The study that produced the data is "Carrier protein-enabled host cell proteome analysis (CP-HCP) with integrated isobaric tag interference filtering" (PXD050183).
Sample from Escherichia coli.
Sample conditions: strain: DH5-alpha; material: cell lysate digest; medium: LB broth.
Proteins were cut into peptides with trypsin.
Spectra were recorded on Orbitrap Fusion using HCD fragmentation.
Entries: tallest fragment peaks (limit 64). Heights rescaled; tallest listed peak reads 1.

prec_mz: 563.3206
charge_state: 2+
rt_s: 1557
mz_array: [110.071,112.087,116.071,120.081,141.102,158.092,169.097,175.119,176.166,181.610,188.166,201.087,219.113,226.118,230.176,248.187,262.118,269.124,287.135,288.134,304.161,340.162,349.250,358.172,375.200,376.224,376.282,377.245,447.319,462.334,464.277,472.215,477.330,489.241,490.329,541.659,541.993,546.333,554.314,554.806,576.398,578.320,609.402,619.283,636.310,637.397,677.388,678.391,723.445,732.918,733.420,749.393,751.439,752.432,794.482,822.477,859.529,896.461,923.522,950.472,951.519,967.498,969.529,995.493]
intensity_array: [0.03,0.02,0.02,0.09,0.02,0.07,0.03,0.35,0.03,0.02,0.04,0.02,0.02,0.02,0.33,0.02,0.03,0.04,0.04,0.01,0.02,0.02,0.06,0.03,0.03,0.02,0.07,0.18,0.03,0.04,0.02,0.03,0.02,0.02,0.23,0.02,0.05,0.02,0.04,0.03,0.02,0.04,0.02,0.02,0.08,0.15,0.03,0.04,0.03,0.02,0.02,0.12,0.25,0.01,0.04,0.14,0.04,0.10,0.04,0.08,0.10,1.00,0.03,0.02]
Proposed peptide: (+229.16)-FIFNAER
Probability: 0.99
Alternatives: n/a
Mass error: +7.6 ppm | Bonds covered: 6 of 6 | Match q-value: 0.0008 | Organism: Escherichia coli | Measured neutral mass: 1124.627 Da
Peak annotations:
  112.087 R-NH3 immonium
  120.081 F immonium
  158.092 y_1-NH3
  175.119 y_1
  201.087 internal AE
  262.118 internal FN
  287.135 y_2-NH3
  304.161 y_2
  349.250 a_1
  358.172 y_3-NH3
  375.200 y_3
  377.245 b_1
  462.334 a_2
  472.215 y_4-NH3
  489.241 y_4
  490.329 b_2
  554.314 precursor-H2O++
  554.806 precursor-NH3++
  609.402 a_3
  619.283 y_5-NH3
  636.310 y_5
  637.397 b_3
  723.445 a_4
  733.420 b_4-H2O
  749.393 y_6
  751.439 b_4
  794.482 a_5
  822.477 b_5
  923.522 a_6
  951.519 b_6